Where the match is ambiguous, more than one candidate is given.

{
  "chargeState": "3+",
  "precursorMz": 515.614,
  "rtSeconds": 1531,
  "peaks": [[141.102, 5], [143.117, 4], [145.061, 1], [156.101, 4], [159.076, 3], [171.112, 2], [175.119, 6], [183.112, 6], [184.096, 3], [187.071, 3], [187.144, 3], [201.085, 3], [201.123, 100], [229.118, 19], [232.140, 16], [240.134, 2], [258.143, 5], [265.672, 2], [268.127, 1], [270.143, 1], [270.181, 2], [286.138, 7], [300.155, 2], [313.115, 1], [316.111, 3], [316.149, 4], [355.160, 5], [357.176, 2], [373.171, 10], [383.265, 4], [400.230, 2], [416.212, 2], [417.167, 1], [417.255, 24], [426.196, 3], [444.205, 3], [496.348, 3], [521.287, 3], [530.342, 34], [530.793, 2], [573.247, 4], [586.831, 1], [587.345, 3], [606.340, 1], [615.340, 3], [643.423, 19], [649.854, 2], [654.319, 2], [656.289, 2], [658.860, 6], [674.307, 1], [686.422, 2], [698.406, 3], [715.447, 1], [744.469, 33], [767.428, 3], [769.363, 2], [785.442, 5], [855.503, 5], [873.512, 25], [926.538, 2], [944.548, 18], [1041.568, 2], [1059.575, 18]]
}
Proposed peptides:
1) DLSGLDAETLLKGRG (99%)
Formula: C65H113N19O24 | Monoisotopic mass: 1543.8206 Da | Intensity explained: 84% | Bonds covered: 11 of 14 | Neutral mass: 1543.820 Da
What each peak is:
int. GL-CO	143.117
int. SG	145.061
int. DA-CO	159.076
int. GL	171.112
int. DA	187.071
int. AE	201.085
a2	201.123
b2	229.118
y2	232.140
int. LSG-H2O	240.134
int. LSG	258.143
y5(2+)	265.672
int. GLD	286.138
int. LDA	300.155
int. DAE	316.111
b3	316.149
b4-H2O	355.160
int. GLDA	357.176
b4	373.171
y4-NH3	400.230
y4	417.255
y10-H2O(2+)	521.287
y5	530.342
y11(2+)	586.831
y12-H2O(2+)	606.340
y12(2+)	615.340
y6	643.423
y13-H2O(2+)	649.854
y13(2+)	658.860
y7	744.469
y8-H2O	855.503
y8	873.512
y9-H2O	926.538
y9	944.548
y10-H2O	1041.568
y10	1059.575

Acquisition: The sample was prepared from Homo sapiens. Recorded for this sample: run type: fraction series; strain: Jurkat; material: cell lysate; extract: ubiquitinated peptides (COFRADIC enrichment); method: Q Exactive. Fragmentation technique: HCD.